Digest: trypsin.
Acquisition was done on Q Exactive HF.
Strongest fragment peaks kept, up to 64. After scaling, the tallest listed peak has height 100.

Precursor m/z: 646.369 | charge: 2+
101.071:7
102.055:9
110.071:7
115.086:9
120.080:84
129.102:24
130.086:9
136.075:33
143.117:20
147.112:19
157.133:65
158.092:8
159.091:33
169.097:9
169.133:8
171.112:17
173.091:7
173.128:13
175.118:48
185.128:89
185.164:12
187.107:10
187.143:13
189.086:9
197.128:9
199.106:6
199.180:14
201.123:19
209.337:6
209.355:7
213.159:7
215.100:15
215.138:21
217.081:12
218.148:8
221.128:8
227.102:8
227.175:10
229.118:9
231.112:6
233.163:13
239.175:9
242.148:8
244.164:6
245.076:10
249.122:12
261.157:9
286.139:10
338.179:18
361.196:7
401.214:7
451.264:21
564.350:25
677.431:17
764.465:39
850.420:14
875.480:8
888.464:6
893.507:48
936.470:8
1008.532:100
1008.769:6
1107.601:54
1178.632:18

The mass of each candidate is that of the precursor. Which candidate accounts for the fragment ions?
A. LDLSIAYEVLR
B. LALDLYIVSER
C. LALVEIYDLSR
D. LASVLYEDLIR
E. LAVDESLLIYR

Choice E (LAVDESLLIYR). A count of matched b and y ions gives 3 for A, 4 for B, 4 for C, 4 for D and 11 for E.

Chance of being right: 99%
Matched peaks: 175.118 is y1 +R, 338.179 is y2 +Y, 451.264 is y3 +I, 564.350 is y4 +L, 677.431 is y5 +L, 764.465 is y6 +S, 893.507 is y7 +E, 1008.532 is y8 +D, 1107.601 is y9 +V, 1178.632 is y10 +A, 185.128 is b2 +LA, 158.092 is y1-17, 157.133 is a2, 143.117 is int(AV-28), 171.112 is int(AV), 173.128 is int(SL-28), 187.107 is int(VD-28), 189.086 is int(ES-28), 199.180 is int(LL-28), 201.123 is int(SL), 215.100 is int(VD), 217.081 is int(ES), 227.175 is int(LL), 245.076 is int(DE), 286.139 is int(AVD), 102.055 is immonium E, 136.075 is immonium Y